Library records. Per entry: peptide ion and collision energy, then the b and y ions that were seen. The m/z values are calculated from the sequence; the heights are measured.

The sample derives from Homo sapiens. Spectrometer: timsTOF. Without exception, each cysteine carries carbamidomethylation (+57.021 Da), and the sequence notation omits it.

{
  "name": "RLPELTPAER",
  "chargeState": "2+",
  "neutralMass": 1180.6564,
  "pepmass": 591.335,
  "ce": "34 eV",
  "moz": [270.192, 496.288, 573.299, 609.372, 686.383, 710.420, 815.426, 878.509, 912.479, 1007.552, 1025.563],
  "I": [74, 10, 21, 52, 36, 75, 30, 64, 100, 44, 18],
  "assignment": ["b2", "b4", "y5", "b5", "y6", "b6", "y7", "b8", "y8", "b9", "y9"]
}

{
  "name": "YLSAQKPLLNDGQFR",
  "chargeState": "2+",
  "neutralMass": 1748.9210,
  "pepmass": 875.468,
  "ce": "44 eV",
  "moz": [364.187, 507.267, 563.282, 691.377, 736.337, 788.430, 849.421, 1059.558, 1187.653, 1315.712],
  "I": [100, 53, 52, 26, 69, 8, 64, 72, 23, 39],
  "assignment": ["b3", "y4", "b5", "b6", "y6", "b7", "y7", "y9", "y10", "y11"]
}

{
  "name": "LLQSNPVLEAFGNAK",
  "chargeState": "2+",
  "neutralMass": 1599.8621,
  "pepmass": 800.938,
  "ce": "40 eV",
  "moz": [355.234, 389.214, 442.266, 536.283, 556.309, 607.320, 653.362, 736.362, 752.430, 849.446, 865.514, 948.515, 1045.568, 1065.594, 1159.611, 1246.643, 1374.701],
  "I": [58, 100, 16, 47, 52, 32, 39, 94, 29, 36, 20, 27, 75, 26, 33, 38, 19],
  "assignment": ["b3", "y4", "b4", "y5", "b5", "y6", "b6", "y7", "b7", "y8", "b8", "y9", "y10", "b10", "y11", "y12", "y13"]
}

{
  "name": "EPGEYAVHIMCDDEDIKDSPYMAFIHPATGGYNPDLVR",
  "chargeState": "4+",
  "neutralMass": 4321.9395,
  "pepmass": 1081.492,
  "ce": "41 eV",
  "moz": [413.167, 576.230, 599.351, 698.852, 713.394, 881.340, 1127.519, 1225.102, 1464.132],
  "I": [10, 26, 52, 72, 52, 49, 100, 59, 70],
  "assignment": ["b4", "b5", "y5", "y13(2+)", "y6", "b15(2+)", "b10", "y22(2+)", "b25(2+)"]
}

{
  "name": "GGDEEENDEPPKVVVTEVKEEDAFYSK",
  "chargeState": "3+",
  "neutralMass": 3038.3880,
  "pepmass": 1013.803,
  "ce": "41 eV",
  "moz": [615.314, 797.865, 1033.046, 1097.568, 1116.521, 1155.081, 1212.102, 1322.101],
  "I": [96, 72, 100, 47, 71, 49, 45, 29],
  "assignment": ["y5", "b15(2+)", "y18(2+)", "y19(2+)", "y9", "y20(2+)", "y21(2+)", "b24(2+)"]
}

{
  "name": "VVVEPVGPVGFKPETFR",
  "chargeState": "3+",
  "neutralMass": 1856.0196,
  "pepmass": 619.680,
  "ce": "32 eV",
  "moz": [199.144, 298.213, 322.187, 325.169, 423.235, 427.255, 491.261, 540.795, 589.322, 617.833, 649.330, 667.367, 715.893, 717.903, 777.425, 777.451, 780.414, 829.949, 879.483, 924.494, 981.515, 1080.584, 1177.636, 1234.658, 1333.726, 1430.779],
  "I": [9, 15, 19, 32, 20, 14, 20, 23, 29, 15, 26, 27, 100, 16, 22, 13, 30, 18, 17, 13, 14, 5, 8, 7, 11, 5],
  "assignment": ["b2", "b3", "y2", "y5(2+)", "y3", "b4", "y8(2+)", "y9(2+)", "y10(2+)", "y11(2+)", "y5", "y12(2+)", "y13(2+)", "b14(2+)", "y6", "b8", "y14(2+)", "y15(2+)", "y16(2+)", "y7", "y8", "y9", "y10", "y11", "y12", "y13"]
}